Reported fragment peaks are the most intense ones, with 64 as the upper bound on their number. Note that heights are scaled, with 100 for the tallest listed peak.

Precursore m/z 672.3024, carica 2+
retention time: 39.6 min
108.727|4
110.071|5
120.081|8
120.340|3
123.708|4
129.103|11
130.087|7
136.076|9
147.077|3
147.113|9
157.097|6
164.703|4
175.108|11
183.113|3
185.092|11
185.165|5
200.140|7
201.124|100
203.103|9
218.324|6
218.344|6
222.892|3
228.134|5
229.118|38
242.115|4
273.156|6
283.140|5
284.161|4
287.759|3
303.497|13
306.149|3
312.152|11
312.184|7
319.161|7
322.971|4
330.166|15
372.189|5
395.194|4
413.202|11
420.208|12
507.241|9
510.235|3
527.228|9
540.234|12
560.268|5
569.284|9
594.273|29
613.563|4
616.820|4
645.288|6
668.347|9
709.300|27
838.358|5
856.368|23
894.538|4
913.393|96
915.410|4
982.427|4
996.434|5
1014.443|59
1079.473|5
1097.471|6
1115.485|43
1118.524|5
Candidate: DLTTGFDSSTGDK (0.99)
Modified residues: none | Chemical formula: C55H86N14O25 | Mass error: +1.0 ppm | Share of listed intensity explained: 72% | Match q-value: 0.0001 | Source protein: AT28824p (Pgm2a, Q86NU8) | Taxon: Drosophila melanogaster | Neutral mass: 1342.590 Da | Order not fixed by the main ion series: D1-L2, G11-D12
Labelled peaks: 201.124 -> a2, 913.393 -> y9, 1014.443 -> y10, 1115.485 -> y11, 229.118 -> b2, 594.273 -> y6, 709.300 -> y7, 856.368 -> y8, 330.166 -> b3, 420.208 -> y4, 312.152 -> b3-H2O, 129.103 -> y1-H2O, 175.108 -> TT-CO internal, 185.092 -> TT-H2O internal, 413.202 -> b4-H2O, 147.113 -> y1, 507.241 -> y5, 203.103 -> TT internal, 120.081 -> immonium F, 130.087 -> y1-NH3, 319.161 -> y3, 1097.471 -> y11-H2O, 996.434 -> y10-H2O, 838.358 -> y8-H2O

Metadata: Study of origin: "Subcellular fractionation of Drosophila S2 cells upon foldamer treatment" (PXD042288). The material is from Drosophila melanogaster. Enzymatic digestion was performed using trypsin. The fragmentation method was HCD, and the measurements were made on Q Exactive HF.